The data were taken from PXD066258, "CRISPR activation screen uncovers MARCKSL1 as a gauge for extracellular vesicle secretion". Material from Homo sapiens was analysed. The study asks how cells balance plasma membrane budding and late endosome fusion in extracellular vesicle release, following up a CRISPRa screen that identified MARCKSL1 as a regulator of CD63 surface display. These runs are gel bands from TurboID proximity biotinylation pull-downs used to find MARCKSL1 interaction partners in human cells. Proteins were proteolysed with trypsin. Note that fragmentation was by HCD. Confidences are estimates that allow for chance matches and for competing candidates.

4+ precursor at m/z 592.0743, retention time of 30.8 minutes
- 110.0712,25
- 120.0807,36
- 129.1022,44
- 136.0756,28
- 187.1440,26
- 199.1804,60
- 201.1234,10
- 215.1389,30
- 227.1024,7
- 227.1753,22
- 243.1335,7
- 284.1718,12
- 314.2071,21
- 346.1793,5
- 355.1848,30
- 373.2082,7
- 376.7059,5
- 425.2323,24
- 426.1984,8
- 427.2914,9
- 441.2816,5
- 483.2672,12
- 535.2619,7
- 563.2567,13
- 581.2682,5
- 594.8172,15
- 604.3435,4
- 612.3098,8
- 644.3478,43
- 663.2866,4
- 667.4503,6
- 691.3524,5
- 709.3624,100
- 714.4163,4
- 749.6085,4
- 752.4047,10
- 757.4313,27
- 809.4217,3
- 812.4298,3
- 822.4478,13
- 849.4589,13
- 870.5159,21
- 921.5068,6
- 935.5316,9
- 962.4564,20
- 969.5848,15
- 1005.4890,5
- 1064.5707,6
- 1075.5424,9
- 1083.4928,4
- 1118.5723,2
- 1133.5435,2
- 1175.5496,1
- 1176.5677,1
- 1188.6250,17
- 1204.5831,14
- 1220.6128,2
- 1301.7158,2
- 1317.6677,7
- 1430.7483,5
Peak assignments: 284.1718 y2 +HK, 483.2672 y4 +AQ, 612.3098 y5 +E, 709.3624 y6 +P, 355.1848 y6 2+, 822.4478 y7 +L, 935.5316 y8 +L, 1064.5707 y9 +E, 227.1753 b2 +II, 667.4503 b6, 1188.6250 b11, 594.8172 b11 2+, 1301.7158 b12 +I, 1430.7483 b13 +E, 129.1022 y1-H2O, 691.3524 y6-H2O, 346.1793 y6-H2O 2+, 870.5159 b8-NH3, 199.1804 a2, 215.1389 IE-CO internal, 227.1024 PE internal, 243.1335 IE internal, 426.1984 PEAQ internal, 441.2816 IAQK internal, 563.2567 PEAQH internal, 110.0712 imm(H), 136.0756 imm(Y)
Peptide: IIAQKIYGADDIELLPEAQHK (0.99)
Chemical formula: C107H173N27O33; Mass error: -0.3 ppm; Explained intensity: 59%; Bonds covered: 10 of 20; Protein: C-1-tetrahydrofolate synthase, cytoplasmic (MTHFD1, P11586); Residues whose order the peaks leave open: A3-I6, Y7-D11, A18-Q19, H20-K21